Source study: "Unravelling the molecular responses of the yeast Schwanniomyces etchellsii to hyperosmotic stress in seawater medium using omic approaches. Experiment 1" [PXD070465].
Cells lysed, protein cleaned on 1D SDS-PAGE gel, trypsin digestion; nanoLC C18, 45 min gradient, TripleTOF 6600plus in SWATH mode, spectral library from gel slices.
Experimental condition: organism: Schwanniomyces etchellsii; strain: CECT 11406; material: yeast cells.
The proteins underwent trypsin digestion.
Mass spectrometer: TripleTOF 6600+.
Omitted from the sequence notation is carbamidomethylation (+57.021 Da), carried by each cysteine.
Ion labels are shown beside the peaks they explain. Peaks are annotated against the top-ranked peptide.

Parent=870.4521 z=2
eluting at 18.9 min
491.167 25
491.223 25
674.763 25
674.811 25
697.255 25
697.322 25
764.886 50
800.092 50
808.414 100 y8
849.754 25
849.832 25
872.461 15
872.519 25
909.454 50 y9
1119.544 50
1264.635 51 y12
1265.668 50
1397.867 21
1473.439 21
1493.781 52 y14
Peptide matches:
1) FVQTQNITSGSPGYLK (prob. 90%)
Mods: none
Chemical formula: C78H122N20O25
Theoretical neutral mass: 1738.8890 Da
Mass error: +0.4 ppm
Bonds covered: 4 of 15
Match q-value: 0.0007
Observed mass: 1738.890 Da
Order taken from the database: F1-V2, Q3-T4, Q5-I7, S9-K16